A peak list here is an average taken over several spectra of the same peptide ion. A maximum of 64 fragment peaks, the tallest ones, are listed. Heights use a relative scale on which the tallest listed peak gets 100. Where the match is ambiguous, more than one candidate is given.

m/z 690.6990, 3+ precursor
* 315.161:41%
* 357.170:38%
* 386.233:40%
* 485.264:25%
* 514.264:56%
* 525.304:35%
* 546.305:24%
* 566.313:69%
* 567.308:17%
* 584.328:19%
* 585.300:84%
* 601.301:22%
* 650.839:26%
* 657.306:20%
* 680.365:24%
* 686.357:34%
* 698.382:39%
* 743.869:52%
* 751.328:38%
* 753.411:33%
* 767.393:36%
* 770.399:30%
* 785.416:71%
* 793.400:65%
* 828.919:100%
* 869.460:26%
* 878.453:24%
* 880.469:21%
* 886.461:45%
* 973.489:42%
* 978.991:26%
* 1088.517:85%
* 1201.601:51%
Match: LSNVAVDAVIDSTSIATTHR (very high, 99%)
Modifications: none | Formula: C87H148N26O32 | Theoretical neutral mass: 2069.0753 Da | Cleavages seen: 15 of 19 | Order taken from the database: S2-N3, T17-R20
Matched peaks: 315.161 (b3) | 357.170 (internal-AVDA) | 485.264 (b5) | 514.264 (y4) | 566.313 (b6-H2O) | 567.308 (b6-NH3) | 584.328 (b6) | 585.300 (y5) | 601.301 (y11^2+) | 650.839 (y12^2+) | 680.365 (y6-H2O) | 686.357 (y13^2+) | 698.382 (y6) | 743.869 (y14^2+) | 767.393 (y7-H2O) | 770.399 (b8) | 785.416 (y7) | 793.400 (y15^2+) | 828.919 (y16^2+) | 869.460 (b9) | 878.453 (y17^2+) | 886.461 (y8) | 973.489 (y9) | 978.991 (y19^2+) | 1088.517 (y10) | 1201.601 (y11)

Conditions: The sample derives from Zea mays. Fragmentation: CID.